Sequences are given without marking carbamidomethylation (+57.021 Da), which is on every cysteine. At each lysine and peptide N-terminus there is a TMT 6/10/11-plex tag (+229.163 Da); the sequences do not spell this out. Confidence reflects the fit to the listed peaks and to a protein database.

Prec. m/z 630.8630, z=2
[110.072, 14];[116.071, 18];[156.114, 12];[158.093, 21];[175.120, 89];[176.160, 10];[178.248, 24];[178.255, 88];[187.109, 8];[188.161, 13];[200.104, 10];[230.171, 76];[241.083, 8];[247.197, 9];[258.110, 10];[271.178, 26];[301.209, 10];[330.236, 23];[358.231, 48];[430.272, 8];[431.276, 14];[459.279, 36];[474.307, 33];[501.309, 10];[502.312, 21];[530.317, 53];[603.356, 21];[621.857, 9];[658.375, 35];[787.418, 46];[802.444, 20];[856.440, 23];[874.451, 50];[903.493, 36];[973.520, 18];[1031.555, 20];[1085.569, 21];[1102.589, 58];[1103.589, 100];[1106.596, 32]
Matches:
1. QTAQESVLR, probability 99%
Formula: C50[13C]4H94N15[15N]O18
Calculated monoisotopic mass: 1259.7037 Da
Precursor mass error: +6.2 ppm
Share of listed intensity explained: 57%
Cleavages seen: 8 of 8
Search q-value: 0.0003
From protein: inorganic diphosphatase (Dhaf_1515, B8FP42)
Taxon: Desulfitobacterium hafniense
Measured neutral mass: 1259.711 Da
Residues the ladder does not order: none
Peaks accounted for: 175.120 -> y(1), 230.171 -> tag ion, 530.317 -> b(3), 874.451 -> b(6), 358.231 -> b(1), 787.418 -> b(5), 903.493 -> y(8), 459.279 -> b(2), 658.375 -> b(4), 474.307 -> y(4), 271.178 -> y(2)-NH3, 856.440 -> b(6)-H2O, 330.236 -> a(1), 158.093 -> y(1)-NH3, 802.444 -> y(7), 973.520 -> b(7), 200.104 -> int. AQ, 258.110 -> int. QE, 621.857 -> parent-H2O^2, 187.109 -> int. SV

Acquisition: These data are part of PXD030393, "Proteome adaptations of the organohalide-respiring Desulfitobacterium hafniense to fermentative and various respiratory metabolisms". The sample material stems from Desulfitobacterium hafniense DCB-2. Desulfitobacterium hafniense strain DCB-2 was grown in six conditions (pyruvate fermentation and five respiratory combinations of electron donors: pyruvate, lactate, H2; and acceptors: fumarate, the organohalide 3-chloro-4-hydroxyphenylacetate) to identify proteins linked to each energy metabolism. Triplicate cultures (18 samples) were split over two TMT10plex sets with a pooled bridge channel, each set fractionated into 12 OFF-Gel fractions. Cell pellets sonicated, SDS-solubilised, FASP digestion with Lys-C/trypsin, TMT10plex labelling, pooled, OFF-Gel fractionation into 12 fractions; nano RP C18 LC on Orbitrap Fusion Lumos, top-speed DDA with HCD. Conditions of this sample: strain: DCB-2; material: cells; extract: OFF-Gel peptide fraction; fraction: 05. Digestion of the proteins employed trypsin. Acquisition details: instrument Orbitrap Fusion Lumos, fragmentation HCD.